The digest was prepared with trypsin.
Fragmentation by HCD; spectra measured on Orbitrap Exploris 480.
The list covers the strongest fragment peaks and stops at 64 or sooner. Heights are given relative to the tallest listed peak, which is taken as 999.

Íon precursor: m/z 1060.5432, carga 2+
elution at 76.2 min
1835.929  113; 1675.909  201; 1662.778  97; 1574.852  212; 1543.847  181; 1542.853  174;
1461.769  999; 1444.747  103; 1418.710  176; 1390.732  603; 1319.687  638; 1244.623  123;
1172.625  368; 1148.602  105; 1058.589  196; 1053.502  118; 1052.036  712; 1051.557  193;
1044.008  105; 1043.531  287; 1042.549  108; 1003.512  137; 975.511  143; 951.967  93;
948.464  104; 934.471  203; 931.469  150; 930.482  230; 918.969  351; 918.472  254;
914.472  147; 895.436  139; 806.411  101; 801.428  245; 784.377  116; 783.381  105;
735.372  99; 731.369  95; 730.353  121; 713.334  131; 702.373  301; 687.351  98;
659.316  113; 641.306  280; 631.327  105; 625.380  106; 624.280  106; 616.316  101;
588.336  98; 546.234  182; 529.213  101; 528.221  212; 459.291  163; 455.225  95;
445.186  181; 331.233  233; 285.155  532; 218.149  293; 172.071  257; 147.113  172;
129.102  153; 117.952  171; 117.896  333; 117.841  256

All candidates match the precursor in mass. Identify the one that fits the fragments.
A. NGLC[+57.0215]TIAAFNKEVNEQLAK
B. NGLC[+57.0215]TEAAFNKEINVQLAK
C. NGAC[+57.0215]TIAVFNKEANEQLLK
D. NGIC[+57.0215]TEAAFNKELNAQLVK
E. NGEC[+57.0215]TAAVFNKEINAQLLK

A, that is, NGLC[+57.0215]TIAAFNKEVNEQLAK.

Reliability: firm
Peaks accounted for: y1-H2O at 129.102, y1 at 147.113, b2 at 172.071, y2 at 218.149, b3 at 285.155, y3 at 331.233, b4 at 445.186, y4 at 459.291, b5-H2O at 528.221, b5 at 546.234, y5 at 588.336, a6 at 631.327, b6-H2O at 641.306, b6 at 659.316, y12-NH3²⁺ at 687.351, y6 at 702.373, b7-NH3 at 713.334, b7 at 730.353, b8-H2O at 783.381, b16²⁺ at 895.436, y16²⁺ at 918.472, y16²⁺+i at 918.969, y8 at 930.482, b9 at 948.464, b17²⁺ at 951.967, y18²⁺ at 1003.512, prec-NH3²⁺ at 1052.036, y9 at 1058.589, y10 at 1172.625, y11 at 1319.687, y12 at 1390.732, b13 at 1418.710, y13-NH3 at 1444.747, y13 at 1461.769, y14 at 1574.852, y15 at 1675.909, y16 at 1835.929